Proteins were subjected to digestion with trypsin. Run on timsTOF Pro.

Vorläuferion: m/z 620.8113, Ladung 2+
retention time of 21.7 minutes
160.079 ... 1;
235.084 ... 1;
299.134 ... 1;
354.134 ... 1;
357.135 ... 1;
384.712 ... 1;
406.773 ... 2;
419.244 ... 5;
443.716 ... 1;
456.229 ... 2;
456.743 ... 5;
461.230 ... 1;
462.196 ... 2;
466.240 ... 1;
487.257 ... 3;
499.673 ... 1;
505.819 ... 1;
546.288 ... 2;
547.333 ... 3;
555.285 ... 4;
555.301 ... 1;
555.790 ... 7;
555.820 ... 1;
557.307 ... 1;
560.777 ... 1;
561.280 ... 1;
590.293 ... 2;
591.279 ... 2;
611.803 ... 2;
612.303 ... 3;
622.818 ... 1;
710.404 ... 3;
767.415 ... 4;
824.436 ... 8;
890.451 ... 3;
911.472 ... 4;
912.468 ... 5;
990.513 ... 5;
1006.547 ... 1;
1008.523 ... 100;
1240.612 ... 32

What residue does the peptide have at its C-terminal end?
R, arginine.

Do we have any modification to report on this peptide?
None to report.

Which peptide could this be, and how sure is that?
MTPSGGYKPFR
Probability: 99%

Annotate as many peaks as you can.
internal PSGG at 299.134, y3 at 419.244, internal PSGGY at 462.196, y10-H2O^2 at 546.288, y4 at 547.333, y10^2 at 555.285, internal PSGGYK at 590.293, p-H2O^2 at 611.803, p-NH3^2 at 612.303, y5 at 710.404, y6 at 767.415, y7 at 824.436, y8 at 911.472, y9-H2O at 990.513, y9 at 1008.523, p at 1240.612

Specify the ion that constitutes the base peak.
It is y9 at m/z 1008.523: the last 9 residues (PSGGYKPFR), charge 1+.

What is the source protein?
Ribonucleoside-diphosphate reductase subunit beta (CCNA_00261, A0A0H3C4U9), residues 13 to 23.